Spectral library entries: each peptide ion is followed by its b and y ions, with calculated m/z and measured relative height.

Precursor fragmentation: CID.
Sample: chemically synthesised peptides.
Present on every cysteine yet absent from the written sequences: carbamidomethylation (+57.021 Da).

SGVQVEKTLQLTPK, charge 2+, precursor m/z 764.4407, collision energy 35
244.129 53 b3
244.166 53 y2
345.213 29 y3
372.188 17 b4
415.224 1 b8++
458.297 10 y4
464.795 2 y8++
471.256 21 b5
529.316 3 y9++
578.850 3 y10++
586.356 20 y5
592.338 2 b11++
600.299 22 b6
642.862 34 b12++
642.880 34 y11++
691.388 13 b13++
692.414 24 y12++
699.440 33 y6
720.925 15 y13++
728.394 13 b7
800.488 62 y7
829.441 18 b8
928.583 68 y8
942.525 16 b9
1057.625 100 y9
1070.584 25 b10
1156.694 51 y10
1183.668 31 b11
1284.716 90 b12
1284.752 90 y11
1381.769 1 b13
1383.821 1 y12

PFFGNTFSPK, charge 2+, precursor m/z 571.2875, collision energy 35
244.166 5 y2
245.128 23 b2
290.160 1 y5++
331.198 5 y3
347.182 1 y6++
392.197 7 b3
449.218 3 b4
449.227 3 y8++
478.266 2 y4
522.761 2 y9++
563.261 3 b5
579.314 2 y5
664.309 1 b6
693.357 5 y6
750.378 31 y7
811.377 2 b7
897.446 100 y8
898.409 36 b8
995.462 1 b9
1044.515 14 y9

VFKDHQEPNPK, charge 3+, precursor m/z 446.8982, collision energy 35
147.113 1 y1
228.134 2 y4++
244.166 12 y2
247.144 10 b2
314.166 5 b5++
356.685 7 y6++
358.208 2 y3
375.239 1 b3
378.195 11 b6++
425.214 12 y7++
442.717 1 b7++
455.261 16 y4
482.728 10 y8++
490.266 4 b4
491.243 2 b8++
546.775 72 y9++
548.265 23 b9++
584.304 8 y5
596.791 8 b10++
620.309 100 y10++
627.325 11 b5
712.362 4 y6
755.383 1 b6
849.421 5 y7
884.426 1 b7
964.448 2 y8
981.479 1 b8
1095.522 1 b9

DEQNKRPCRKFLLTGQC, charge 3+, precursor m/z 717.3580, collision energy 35
245.077 1 b2
307.107 1 y2
308.140 1 b5++
364.129 1 y3
373.135 1 b3
386.191 1 b6++
465.176 3 y4
487.178 1 b4
514.733 1 b8++
561.808 1 y9++
578.260 2 y5
592.783 2 b9++
615.273 7 b5
656.831 4 b10++
690.350 7 y11++
691.344 5 y6
730.365 2 b11++
768.400 4 y12++
771.374 2 b6
786.907 4 b12++
832.448 2 y13++
838.413 1 y7
843.449 24 b13++
868.427 1 b7
889.469 5 y14++
893.973 10 b14++
922.483 20 b15++
953.499 4 y15++
966.508 1 y8
986.513 100 b16++
1028.458 1 b8
1122.609 1 y9
1184.559 1 b9
1312.654 1 b10
1379.692 1 y11
1535.793 1 y12

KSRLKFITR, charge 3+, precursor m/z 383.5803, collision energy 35
175.119 3 y1
195.129 1 y3++
216.134 1 b2
243.163 1 b4++
268.663 12 y4++
276.167 13 y2
307.211 5 b5++
332.711 1 y5++
372.235 64 b3
380.745 1 b6++
389.251 14 y3
389.253 14 y6++
437.287 2 b7++
467.303 4 y7++
485.319 8 b4
487.811 2 b8++
510.819 100 y8++
536.319 21 y4
613.414 2 b5
664.414 1 y5
760.483 1 b6
777.498 1 y6
873.567 1 b7

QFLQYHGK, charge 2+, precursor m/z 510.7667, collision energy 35
147.113 2 y1
204.134 26 y2
276.134 28 b2
316.661 5 y5++
341.193 28 y3
373.203 24 y6++
389.218 28 b3
409.203 2 b6++
437.714 14 b7++
446.737 10 y7++
504.257 82 y4
517.277 2 b4
632.315 55 y5
680.340 6 b5
745.399 100 y6
817.399 19 b6
874.421 9 b7
892.468 10 y7

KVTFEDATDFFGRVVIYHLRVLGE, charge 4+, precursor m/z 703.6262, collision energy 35
205.082 2 y2
228.171 3 b2
275.164 1 y7+++
287.171 1 y5++
303.168 1 b5++
318.166 1 y3
329.218 2 b3
329.519 2 y8+++
367.213 1 y9+++
396.200 1 b7++
400.236 2 y10+++
412.243 23 y7++
417.234 3 y4
433.259 2 y11+++
446.724 2 b8++
476.287 5 b4
485.293 2 y12+++
493.775 13 y8++
504.238 3 b9++
504.300 3 y13+++
505.581 2 b13+++
538.603 4 b14+++
550.317 4 y9++
553.323 5 y14+++
573.336 31 y5
577.772 2 b10++
599.851 7 y10++
602.346 90 y15+++
605.329 6 b5
640.688 8 y16+++
649.385 6 y11++
651.306 5 b11++
663.675 3 b17+++
674.370 12 y17+++
679.817 7 b12++
686.420 75 y6
698.049 1 y18+++
709.362 7 b18+++
720.356 12 b6
727.436 3 y12++
736.392 23 y19+++
747.056 11 b19+++
755.946 16 y13++
757.867 5 b13++
779.406 23 y20+++
791.393 10 b7
799.090 21 b20+++
807.402 13 b14++
823.478 50 y7
828.429 53 y21+++
829.480 32 y14++
832.113 11 b21+++
856.936 22 b15++
869.808 12 b22+++
888.815 62 b23+++
892.441 5 b8
895.134 100 y23+++
903.015 38 y15++
913.478 38 b16++
960.528 29 y16++
986.542 27 y8
995.009 38 b17++
1007.468 29 b9
1011.052 30 y17++
1046.571 14 y18++
1063.539 2 b18++
1099.626 11 y9
1104.084 35 y19++
1154.536 2 b10
1168.605 37 y20++
1198.694 3 y10
1242.140 17 y21++
1247.666 1 b21++
1292.663 2 y22++
1297.763 2 y11
1301.605 1 b11
1332.719 1 b23++
1358.626 1 b12
1514.727 1 b13
1613.796 1 b14

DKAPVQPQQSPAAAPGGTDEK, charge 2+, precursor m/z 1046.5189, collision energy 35
315.166 1 b3
391.182 2 y3
412.219 1 b4
492.230 1 y4
507.249 1 y11++
511.287 5 b5
540.278 1 b10++
549.251 4 y5
588.804 1 b11++
606.273 5 y6
614.794 1 y13++
624.323 1 b12++
639.346 15 b6
695.360 1 b14++
703.326 100 y7
727.350 3 y15++
736.399 1 b7
743.886 1 b15++
772.397 1 b16++
774.363 25 y8
791.379 4 y16++
840.913 1 y17++
845.400 11 y9
851.431 1 b18++
864.457 3 b8
908.945 2 b19++
916.437 5 y10
973.466 4 b20++
992.516 10 b9
1013.490 32 y11
1079.548 9 b10
1100.522 18 y12
1176.601 3 b11
1228.580 3 y13
1247.638 7 b12
1318.675 17 b13
1356.639 2 y14
1389.712 65 b14
1453.692 80 y15
1486.765 1 b15
1543.786 1 b16
1581.750 4 y16
1600.808 1 b17
1680.819 1 y17
1701.855 2 b18
1777.871 5 y18
1816.882 11 b19
1848.909 1 y19
1945.925 1 b20